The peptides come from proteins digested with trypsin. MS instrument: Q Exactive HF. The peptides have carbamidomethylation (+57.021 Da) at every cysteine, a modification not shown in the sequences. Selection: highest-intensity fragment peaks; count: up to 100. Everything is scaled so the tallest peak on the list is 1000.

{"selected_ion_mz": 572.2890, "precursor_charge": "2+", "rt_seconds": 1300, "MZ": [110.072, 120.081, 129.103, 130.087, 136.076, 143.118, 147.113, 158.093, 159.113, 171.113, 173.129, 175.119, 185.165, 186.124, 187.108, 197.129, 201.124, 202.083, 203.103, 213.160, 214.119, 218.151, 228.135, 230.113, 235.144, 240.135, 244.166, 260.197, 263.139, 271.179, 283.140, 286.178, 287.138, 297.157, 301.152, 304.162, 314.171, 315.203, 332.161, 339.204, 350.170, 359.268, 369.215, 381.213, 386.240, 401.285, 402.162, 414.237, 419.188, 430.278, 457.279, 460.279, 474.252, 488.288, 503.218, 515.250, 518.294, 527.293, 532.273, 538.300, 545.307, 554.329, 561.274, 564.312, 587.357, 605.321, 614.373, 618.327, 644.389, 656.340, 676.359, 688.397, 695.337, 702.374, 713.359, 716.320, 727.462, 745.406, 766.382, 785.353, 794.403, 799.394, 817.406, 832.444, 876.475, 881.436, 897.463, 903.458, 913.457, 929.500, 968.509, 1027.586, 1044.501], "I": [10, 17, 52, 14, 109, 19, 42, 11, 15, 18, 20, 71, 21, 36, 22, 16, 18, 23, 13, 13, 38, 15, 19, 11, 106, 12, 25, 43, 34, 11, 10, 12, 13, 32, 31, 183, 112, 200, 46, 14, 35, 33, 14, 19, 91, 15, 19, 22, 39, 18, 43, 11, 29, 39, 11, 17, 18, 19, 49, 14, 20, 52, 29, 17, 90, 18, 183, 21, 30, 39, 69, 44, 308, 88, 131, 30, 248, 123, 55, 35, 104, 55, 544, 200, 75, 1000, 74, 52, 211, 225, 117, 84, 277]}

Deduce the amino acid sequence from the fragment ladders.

Precursor neutral mass is 1142.563 Da (m/z 572.2890, charge state 2+).

y series, C-terminal end first, starting from the mass of water plus a proton (19.018):
y1 175.119: +156.101 = R
y2 304.162: +129.043 = E
y3 419.188: +115.026 = D
y4 532.273: +113.085 = L/I
y5 695.337: +163.064 = Y
y6 794.403: +99.066 = V
y7 881.436: +87.033 = S
y8 1044.501: +163.065 = Y
Last y ion to MH+: 99.07 = V

b series, N-terminal end first, starting from the mass of a proton (1.007):
b2 263.139: +262.132 = tentatively V + Y, order unknown
b3 350.170: +87.031 = S

VYSVYLDER, calculated mass 1142.561 Da, is the peptide that was matched. Telling L from I takes more than these masses.

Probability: 0.99
Peak identities: Imm-Y (136.076); y1-NH3 (158.093); y1 (175.119); a2 (235.144); b2 (263.139); y2-NH3 (287.138); y2 (304.162); b3-H2O (332.161); b3 (350.170); y3-NH3 (402.162); y3 (419.188); y4-NH3 (515.250); y4 (532.273); y5 (695.337); y6 (794.403); y7 (881.436); y8 (1044.501)